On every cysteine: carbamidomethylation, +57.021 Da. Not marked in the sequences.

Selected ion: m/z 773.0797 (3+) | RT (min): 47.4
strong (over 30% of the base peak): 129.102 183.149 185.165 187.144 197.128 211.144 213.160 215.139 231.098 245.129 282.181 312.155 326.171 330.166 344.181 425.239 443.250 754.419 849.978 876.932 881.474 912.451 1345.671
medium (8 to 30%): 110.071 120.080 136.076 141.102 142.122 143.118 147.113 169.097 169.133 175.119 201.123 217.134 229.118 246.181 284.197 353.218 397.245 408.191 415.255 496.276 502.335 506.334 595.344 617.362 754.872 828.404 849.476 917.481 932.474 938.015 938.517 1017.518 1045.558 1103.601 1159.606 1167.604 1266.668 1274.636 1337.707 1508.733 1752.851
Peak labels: {"147.113": "y1 +K", "502.335": "y5", "617.362": "y6 +D", "754.419": "y7 +H", "917.481": "y8 +Y", "1159.606": "y10 +EL", "1274.636": "y11 +D", "1345.671": "y12 +A", "1508.733": "y13 +Y", "754.872": "y13^2", "828.404": "y14^2 +F", "1752.851": "y15 +P", "876.932": "y15^2", "912.451": "y16^2 +A", "1017.518": "y18^2 +PL", "213.160": "b2 +LV", "284.197": "b3 +A", "129.102": "y1-H2O", "185.165": "a2", "282.181": "APL internal", "353.218": "APLA internal", "408.191": "PFY internal", "110.071": "imm(H)", "120.080": "imm(F)", "136.076": "imm(Y)"}
What it could be:
#1 LVAPLAPFYADELYHDLGGKK [0.99]
Mods: none
Chemical formula: C110H165N25O30
Calculated mass: 2316.2154 Da
Precursor error: +0.8 ppm
Source protein: Isoleucine--tRNA ligase (ileS, A0AAD1BKA8)
Order not shown by the fragments: L1-V2, P4-L5, E12-L13, L17-K20
Likely interfering peptide: ITEVIPVDLAVEQM[Oxidation]KEFIVK (3+, m/z 773.09): b2 215.139, y2 246.181, b3 344.181, b4 443.250, y4 506.334, y9 1167.604, y10 1266.668, y11 1337.707

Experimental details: Origin (species): Prevotella intermedia ATCC 25611 = DSM 20706. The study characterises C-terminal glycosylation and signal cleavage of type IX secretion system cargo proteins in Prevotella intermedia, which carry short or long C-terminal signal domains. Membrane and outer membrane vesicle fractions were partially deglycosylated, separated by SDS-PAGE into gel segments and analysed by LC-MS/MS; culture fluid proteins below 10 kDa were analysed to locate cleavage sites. Cleaved with trypsin. The mass spectrometer used for acquisition was Orbitrap Fusion Lumos.